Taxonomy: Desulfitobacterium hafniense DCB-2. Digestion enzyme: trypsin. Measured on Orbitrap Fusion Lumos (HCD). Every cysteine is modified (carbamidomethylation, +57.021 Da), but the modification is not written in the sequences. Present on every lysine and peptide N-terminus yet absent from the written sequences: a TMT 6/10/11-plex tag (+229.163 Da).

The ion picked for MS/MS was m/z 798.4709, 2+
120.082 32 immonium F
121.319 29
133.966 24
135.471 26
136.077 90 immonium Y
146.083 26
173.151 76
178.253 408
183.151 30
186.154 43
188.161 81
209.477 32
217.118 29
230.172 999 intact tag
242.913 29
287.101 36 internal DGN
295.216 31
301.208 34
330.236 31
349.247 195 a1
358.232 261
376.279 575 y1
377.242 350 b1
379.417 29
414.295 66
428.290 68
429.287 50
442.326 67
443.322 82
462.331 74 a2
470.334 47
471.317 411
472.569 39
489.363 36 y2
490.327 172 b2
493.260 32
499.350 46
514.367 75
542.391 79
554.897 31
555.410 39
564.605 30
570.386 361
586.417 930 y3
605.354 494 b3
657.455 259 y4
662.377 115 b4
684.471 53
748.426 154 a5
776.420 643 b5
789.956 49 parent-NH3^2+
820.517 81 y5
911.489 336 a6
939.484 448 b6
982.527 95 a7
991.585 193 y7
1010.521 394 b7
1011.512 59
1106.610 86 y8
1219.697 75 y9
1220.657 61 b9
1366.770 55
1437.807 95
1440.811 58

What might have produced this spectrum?
FLDGNYAPIK (almost certain, 99%)

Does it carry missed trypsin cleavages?
None present.

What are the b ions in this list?
b1, b2, b3, b4, b5, b6, b7 and b9.

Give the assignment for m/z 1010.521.
What appears at m/z 1010.521 is b7, namely the first 7 residues (FLDGNYA), charge 1+.